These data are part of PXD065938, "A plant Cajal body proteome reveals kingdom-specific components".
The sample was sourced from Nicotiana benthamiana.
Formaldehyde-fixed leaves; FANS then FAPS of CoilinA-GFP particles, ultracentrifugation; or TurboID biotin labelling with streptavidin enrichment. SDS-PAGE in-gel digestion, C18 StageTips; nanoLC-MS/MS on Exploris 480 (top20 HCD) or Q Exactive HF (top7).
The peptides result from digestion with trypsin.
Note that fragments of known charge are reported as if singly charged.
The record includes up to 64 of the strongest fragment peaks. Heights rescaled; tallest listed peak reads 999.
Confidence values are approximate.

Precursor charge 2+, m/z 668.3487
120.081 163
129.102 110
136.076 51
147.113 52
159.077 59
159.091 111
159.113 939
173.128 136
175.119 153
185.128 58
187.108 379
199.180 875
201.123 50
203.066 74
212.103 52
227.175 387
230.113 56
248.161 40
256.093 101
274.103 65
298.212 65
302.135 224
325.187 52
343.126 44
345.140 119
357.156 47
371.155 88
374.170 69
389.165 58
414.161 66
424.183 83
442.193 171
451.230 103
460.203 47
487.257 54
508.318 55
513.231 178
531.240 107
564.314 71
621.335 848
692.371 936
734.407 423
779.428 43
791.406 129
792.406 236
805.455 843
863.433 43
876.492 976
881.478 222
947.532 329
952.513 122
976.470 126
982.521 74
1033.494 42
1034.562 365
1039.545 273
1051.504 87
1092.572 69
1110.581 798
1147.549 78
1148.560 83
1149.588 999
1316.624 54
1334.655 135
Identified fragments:
m/z 120.081: immonium F
m/z 159.077: internal SA
m/z 159.113: a2+
m/z 175.119: y1+
m/z 185.128: internal AL
m/z 187.108: b2+
m/z 203.066: internal DS
m/z 212.103: internal SAA-H2O
m/z 230.113: internal SAA
m/z 256.093: internal DSA-H2O
m/z 274.103: internal DSA
m/z 302.135: b3+
m/z 345.140: internal DSAA
m/z 371.155: b4-H2O+
m/z 389.165: b4+
m/z 442.193: b5-H2O+
m/z 451.230: y3+
m/z 460.203: b5+
m/z 513.231: b6-H2O+
m/z 531.240: b6+
m/z 564.314: y4+
m/z 621.335: y5+
m/z 692.371: y6+
m/z 805.455: y7+
m/z 876.492: y8+
m/z 947.532: y9+
m/z 1034.562: y10+
m/z 1149.588: y11+
First choice: SVDSAALAGLFER, 99%
Explained intensity: 61% | Measured neutral mass: 1334.683 Da | Order taken from the database: S1-V2, F11-E12